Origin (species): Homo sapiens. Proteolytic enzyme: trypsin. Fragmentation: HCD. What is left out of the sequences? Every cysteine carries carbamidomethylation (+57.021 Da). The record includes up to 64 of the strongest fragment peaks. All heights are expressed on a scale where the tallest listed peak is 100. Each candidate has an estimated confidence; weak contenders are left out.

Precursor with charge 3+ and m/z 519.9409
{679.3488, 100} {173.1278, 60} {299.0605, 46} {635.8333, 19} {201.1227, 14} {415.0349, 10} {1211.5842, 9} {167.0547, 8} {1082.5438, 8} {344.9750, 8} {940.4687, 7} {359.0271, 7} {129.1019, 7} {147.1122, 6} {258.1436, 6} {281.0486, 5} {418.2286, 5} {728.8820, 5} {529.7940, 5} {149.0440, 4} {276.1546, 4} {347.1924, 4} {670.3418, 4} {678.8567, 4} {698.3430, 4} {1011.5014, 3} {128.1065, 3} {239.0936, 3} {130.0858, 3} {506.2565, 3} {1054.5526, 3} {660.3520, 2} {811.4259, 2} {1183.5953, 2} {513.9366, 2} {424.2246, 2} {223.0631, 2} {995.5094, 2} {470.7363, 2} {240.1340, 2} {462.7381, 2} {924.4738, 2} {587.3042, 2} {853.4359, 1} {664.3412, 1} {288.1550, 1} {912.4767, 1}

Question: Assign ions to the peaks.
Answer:
129.1019 y1-H2O
130.0858 y1-NH3
147.1122 y1
173.1278 a2
201.1227 b2
258.1436 y2-H2O
276.1546 y2
288.1550 b3
347.1924 y3
418.2286 y4
424.2246 y11+++
513.9366 prec-H2O+++
529.7940 y9++
587.3042 y10++
635.8333 y11++
660.3520 y6
670.3418 y12-H2O++
679.3488 y12++
728.8820 y13++

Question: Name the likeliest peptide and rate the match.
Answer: TVSPDRLELEAAQ[Deamidated]K
Match probability: 99%
Not ruled out: -